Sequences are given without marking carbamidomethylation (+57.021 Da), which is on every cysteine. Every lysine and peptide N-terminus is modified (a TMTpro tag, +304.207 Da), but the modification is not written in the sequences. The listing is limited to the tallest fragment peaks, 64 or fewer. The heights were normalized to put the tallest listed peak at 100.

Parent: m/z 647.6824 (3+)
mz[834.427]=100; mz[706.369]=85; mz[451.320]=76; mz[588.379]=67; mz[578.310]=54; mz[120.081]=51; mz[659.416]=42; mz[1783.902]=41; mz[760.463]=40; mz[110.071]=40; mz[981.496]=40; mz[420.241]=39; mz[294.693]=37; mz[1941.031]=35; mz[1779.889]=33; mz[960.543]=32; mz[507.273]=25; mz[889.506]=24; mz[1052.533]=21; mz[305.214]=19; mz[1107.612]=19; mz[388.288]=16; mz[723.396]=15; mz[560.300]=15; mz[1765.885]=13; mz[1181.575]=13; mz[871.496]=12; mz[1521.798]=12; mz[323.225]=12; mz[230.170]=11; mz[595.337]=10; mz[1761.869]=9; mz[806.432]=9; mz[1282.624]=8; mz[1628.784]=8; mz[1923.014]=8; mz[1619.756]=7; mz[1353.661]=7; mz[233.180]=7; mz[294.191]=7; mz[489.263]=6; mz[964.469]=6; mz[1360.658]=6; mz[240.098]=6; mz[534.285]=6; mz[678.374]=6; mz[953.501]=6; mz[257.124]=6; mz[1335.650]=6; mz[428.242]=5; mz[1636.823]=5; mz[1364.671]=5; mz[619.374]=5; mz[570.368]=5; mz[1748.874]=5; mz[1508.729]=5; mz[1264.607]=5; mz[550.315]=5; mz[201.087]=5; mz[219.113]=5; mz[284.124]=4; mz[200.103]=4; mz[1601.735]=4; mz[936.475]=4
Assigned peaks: imm(H) 110.071 | imm(F) 120.081 | internal AQ 200.103 | internal AE 201.087 | internal FA 219.113 | internal QQ 257.124 | y2(2+) 294.693 | whole tag 305.214 | b1 420.241 | y1 451.320 | b2-H2O 489.263 | b2 507.273 | a3 550.315 | b3-H2O 560.300 | y2-H2O 570.368 | b3 578.310 | y2 588.379 | y3 659.416 | a4 678.374 | b4 706.369 | y4 760.463 | a5 806.432 | b5 834.427 | y5-H2O 871.496 | y5 889.506 | a6 953.501 | y6 960.543 | b6-NH3 964.469 | b6 981.496 | b7 1052.533 | y7 1107.612 | b8 1181.575 | b9-H2O 1264.607 | b9 1282.624 | b10-H2O 1335.650 | b10 1353.661 | y11 1521.798 | precursor 1941.031
Best candidate: N[+0.9840]SAQQFAETAHK (99%)
Mods: deamidation on N1
Monoisotopic mass: 1940.0249 Da
Mass error: +0.2 ppm
Explained intensity: 79%
Bonds covered: 11 of 11
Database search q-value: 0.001
From protein: Syntaxin binding protein 6 (Stxbp6, A0A8I5ZLL4)
Location: 288-299
Species: Rattus norvegicus
Order not fixed by the main ion series: none

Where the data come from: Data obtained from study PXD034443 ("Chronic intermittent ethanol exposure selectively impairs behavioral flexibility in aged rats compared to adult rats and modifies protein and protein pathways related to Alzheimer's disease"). Organism(s): Rattus norvegicus. The proteins had been digested by trypsin. The mass spectrometer was Q Exactive HF.